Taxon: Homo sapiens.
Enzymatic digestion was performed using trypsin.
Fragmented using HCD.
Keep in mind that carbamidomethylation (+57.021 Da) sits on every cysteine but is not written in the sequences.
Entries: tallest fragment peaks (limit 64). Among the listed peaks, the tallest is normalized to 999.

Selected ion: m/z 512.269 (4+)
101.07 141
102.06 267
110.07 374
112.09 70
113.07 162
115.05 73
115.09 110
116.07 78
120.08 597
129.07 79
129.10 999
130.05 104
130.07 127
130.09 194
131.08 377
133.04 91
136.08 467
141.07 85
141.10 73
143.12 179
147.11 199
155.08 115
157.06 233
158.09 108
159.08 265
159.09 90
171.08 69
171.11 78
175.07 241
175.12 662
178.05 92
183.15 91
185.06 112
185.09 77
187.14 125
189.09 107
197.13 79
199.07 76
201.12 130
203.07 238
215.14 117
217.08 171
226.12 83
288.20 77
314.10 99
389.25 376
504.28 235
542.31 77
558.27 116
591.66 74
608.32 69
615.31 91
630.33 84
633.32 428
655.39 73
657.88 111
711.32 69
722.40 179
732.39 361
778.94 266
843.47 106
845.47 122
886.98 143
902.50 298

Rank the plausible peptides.
#1 ASDSELERQKGLVEDTLR (0.99)

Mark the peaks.
101.07 = imm Q, 102.06 = imm E, 112.09 = imm R-NH3, 131.08 = a2, 141.07 = b2-H2O, 158.09 = y1-NH3, 159.08 = b2, 175.12 = y1, 288.20 = y2, 389.25 = y3, 504.28 = y4, 542.31 = internal ERQK, 591.66 = y15^3, 615.31 = y5-H2O, 633.32 = y5, 657.88 = y11^2, 722.40 = y12^2, 732.39 = y6, 778.94 = y13^2, 843.47 = y14^2, 845.47 = y7, 886.98 = y15^2, 902.50 = y8

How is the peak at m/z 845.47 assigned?
For m/z 845.47, the assignment is y7: the last 7 residues (LVEDTLR), charge 1+.

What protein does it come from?
Plectin (PLEC, Q15149), residues 2038 to 2055.